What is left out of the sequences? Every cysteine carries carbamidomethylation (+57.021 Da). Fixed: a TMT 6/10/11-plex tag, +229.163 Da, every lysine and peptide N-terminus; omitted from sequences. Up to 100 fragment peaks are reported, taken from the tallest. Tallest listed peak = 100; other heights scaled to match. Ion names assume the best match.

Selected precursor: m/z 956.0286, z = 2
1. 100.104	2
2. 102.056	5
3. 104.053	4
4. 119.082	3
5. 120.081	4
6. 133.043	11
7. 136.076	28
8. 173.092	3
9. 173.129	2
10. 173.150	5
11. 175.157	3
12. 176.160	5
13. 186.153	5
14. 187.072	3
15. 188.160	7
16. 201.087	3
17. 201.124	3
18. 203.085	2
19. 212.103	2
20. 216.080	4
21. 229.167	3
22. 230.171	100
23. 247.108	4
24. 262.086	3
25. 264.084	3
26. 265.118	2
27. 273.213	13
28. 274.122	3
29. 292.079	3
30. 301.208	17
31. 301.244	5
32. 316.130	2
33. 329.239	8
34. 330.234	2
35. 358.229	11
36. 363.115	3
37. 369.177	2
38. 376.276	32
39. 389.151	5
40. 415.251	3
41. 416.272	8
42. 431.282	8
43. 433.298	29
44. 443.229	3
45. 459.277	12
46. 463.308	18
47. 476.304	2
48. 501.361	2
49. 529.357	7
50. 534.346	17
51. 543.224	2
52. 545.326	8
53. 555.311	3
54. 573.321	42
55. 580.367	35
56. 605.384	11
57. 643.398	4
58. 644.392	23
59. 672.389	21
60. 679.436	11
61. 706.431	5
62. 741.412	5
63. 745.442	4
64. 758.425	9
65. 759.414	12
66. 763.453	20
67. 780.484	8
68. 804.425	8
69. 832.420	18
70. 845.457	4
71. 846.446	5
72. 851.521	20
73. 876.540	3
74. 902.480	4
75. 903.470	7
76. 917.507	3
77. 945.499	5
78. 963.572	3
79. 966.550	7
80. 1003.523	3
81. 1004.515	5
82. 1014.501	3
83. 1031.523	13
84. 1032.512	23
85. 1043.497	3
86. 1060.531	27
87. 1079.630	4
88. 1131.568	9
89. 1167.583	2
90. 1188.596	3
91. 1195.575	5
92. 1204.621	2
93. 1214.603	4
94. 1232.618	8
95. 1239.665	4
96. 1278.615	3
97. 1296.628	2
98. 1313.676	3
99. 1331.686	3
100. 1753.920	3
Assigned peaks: imm F 120.081, imm C(cam) 133.043, internal-AT 173.092, internal-TV-CO 173.129, internal-DA 187.072, internal-TV 201.124, tag ion 230.171, a1 273.213, internal-CL 274.122, b1 301.208, a2 330.234, b2 358.229, y1 376.276, internal-CLD 389.151, y2-NH3 416.272, a3 431.282, y2 433.298, b3 459.277, a4 545.326, b4-H2O 555.311, b4 573.321, y3 580.367, a5 644.392, b5 672.389, y4 679.436, y5-NH3 763.453, y5 780.484, a6 804.425, b6 832.420, y6 851.521, a7 917.507, b7 945.499, y7 966.550, b8-NH3 1043.497, b8 1060.531, y8 1079.630, b9 1131.568, a10 1204.621, b10-H2O 1214.603, b10 1232.618, y9 1239.665, b11-H2O 1313.676, b11 1331.686
ID: AGTNVCLDATVFGK, probability 0.99
Molecular formula: C78[13C]8H141N19[15N]2O25S
Theoretical neutral mass: 1910.0337 Da
Error: +4.7 ppm
Share of listed intensity explained: 64%
Taxon: Mus musculus
Order not fixed by the main ion series: none

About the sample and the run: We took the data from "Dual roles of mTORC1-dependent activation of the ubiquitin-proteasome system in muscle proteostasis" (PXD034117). The sample was prepared from Mus musculus. Sample details: material: skeletal muscle. Digest: trypsin. Spectra from Q Exactive HF.